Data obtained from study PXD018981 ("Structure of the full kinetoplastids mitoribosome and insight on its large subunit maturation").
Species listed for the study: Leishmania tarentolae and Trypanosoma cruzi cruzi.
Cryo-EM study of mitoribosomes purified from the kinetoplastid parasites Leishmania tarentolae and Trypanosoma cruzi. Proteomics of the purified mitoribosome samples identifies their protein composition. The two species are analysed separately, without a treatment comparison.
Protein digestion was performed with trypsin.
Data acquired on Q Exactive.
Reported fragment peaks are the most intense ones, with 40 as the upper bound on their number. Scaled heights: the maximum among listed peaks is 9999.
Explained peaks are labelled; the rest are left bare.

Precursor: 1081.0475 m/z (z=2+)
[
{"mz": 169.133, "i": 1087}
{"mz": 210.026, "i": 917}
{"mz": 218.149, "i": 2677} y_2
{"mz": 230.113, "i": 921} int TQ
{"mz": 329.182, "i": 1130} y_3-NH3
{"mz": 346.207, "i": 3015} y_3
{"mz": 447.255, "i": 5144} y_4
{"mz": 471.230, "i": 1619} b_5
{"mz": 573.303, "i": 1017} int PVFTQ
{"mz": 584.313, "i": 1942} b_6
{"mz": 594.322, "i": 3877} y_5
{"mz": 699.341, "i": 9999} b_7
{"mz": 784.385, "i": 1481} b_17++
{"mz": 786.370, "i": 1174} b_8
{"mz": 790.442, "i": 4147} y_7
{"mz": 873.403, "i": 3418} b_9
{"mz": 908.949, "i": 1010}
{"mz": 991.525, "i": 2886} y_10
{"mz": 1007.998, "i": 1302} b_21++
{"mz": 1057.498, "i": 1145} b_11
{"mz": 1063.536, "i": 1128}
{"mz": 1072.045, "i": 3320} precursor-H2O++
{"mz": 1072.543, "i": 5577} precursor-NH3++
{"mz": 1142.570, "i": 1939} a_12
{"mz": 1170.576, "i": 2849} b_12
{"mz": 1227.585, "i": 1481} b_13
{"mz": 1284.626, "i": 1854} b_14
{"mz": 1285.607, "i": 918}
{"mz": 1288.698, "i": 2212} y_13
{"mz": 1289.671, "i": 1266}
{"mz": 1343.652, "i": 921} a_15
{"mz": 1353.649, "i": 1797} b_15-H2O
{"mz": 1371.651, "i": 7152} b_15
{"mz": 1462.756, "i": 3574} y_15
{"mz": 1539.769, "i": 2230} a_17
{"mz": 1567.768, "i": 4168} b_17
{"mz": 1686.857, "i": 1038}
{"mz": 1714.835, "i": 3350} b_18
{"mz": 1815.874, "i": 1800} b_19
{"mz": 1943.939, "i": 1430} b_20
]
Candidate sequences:
  AGRGEIDSSPSLGGSPVFTQAK [99%]
Formula: C92H149N27O33; Theoretical neutral mass: 2160.0811 Da; Error: -0.3 ppm; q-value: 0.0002; Neutral mass: 2160.080 Da; Order not shown by the fragments: A1-E5, P10-S11, P16-V17